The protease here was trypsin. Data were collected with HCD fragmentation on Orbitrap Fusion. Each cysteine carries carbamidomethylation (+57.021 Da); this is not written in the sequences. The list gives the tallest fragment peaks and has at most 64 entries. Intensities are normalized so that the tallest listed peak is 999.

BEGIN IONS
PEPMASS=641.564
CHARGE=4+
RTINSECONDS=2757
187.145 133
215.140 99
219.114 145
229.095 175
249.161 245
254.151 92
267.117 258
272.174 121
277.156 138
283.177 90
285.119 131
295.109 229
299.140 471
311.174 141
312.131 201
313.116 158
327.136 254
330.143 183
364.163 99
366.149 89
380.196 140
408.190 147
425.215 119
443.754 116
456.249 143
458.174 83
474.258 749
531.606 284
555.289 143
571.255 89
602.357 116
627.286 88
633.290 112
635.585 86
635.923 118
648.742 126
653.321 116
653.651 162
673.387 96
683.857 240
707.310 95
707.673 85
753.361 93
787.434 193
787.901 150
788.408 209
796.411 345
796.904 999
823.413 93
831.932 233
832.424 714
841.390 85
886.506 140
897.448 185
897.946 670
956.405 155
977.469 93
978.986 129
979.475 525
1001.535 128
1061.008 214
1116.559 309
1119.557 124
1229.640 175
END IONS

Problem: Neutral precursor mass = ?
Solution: 2562.227 Da, which is the difference m/z − 1.00728 multiplied by 4.

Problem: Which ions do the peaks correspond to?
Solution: 187.145 [int TL-CO] | 215.140 [int TL] | 229.095 [b3] | 249.161 [int LY-CO] | 277.156 [int LY] | 299.140 [int YY-CO] | 312.131 [b4-H2O] | 313.116 [b4-NH3] | 327.136 [int YY] | 330.143 [b4] | 364.163 [int PEH] | 366.149 [int YMA] | 380.196 [int EHL] | 425.215 [b5-H2O] | 443.754 [y8(2+)] | 456.249 [y4-H2O] | 474.258 [y4] | 531.606 [y14(3+)] | 555.289 [y15(3+)] | 602.357 [y5] | 653.321 [y17(3+)] | 653.651 [y17(3+) M+1] | 673.387 [y6] | 683.857 [y12(2+)] | 707.310 [int PEHLN(+0.98)D] | 707.673 [y18(3+)] | 787.434 [y7] | 787.901 [y14-H2O(2+)] | 788.408 [y14-H2O(2+) M+1] | 796.904 [y14(2+)] | 823.413 [y15-H2O(2+)] | 832.424 [y15(2+)] | 886.506 [y8] | 897.946 [y16(2+)] | 979.475 [y17(2+)] | 1001.535 [y9] | 1061.008 [y18(2+)] | 1116.559 [y10] | 1229.640 [y11]

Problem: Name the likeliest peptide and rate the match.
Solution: NGGTLYYMAPEHLN(+0.98)DVNAKPTEK - 0.99